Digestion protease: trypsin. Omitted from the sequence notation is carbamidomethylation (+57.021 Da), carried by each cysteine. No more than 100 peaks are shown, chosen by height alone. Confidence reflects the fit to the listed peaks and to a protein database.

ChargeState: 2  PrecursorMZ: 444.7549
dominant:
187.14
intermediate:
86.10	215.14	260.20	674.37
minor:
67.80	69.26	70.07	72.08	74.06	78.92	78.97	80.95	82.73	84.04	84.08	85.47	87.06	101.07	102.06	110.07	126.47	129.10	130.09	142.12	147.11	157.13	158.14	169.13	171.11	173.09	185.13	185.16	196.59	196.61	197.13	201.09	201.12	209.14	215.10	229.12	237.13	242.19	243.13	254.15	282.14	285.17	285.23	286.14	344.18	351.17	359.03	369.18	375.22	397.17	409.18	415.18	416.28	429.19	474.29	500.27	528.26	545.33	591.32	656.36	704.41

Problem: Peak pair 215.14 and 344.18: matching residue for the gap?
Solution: A residue mass of 129.04, that of glutamate (E), matches the observed gap of 129.04.

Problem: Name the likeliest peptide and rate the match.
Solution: TIEAVDLK [0.99]

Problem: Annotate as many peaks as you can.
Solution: 72.08 [imm(V)] | 74.06 [a1] | 84.04 [imm(E-18)] | 84.08 [imm(K-17)] | 86.10 [imm(L/I)] | 102.06 [imm(E)] | 129.10 [y1-18] | 130.09 [y1-17] | 147.11 [y1] | 171.11 [int AV] | 173.09 [int EA-28] | 187.14 [a2] | 197.13 [b2-18] | 201.09 [int EA] | 201.12 [int DL-28] | 215.10 [int VD] | 215.14 [b2] | 229.12 [int DL] | 242.19 [y2-18] | 243.13 [int IE] | 260.20 [y2] | 286.14 [int AVD] | 344.18 [b3] | 375.22 [y3] | 415.18 [int EAVD] | 474.29 [y4] | 545.33 [y5] | 656.36 [y6-18] | 674.37 [y6]

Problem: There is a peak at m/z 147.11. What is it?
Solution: m/z: 147.11 | Ion: y1 | Description: the last residue (K), charge 1+

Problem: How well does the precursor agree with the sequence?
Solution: -1.3 ppm, based on a calculated m/z of 444.7555.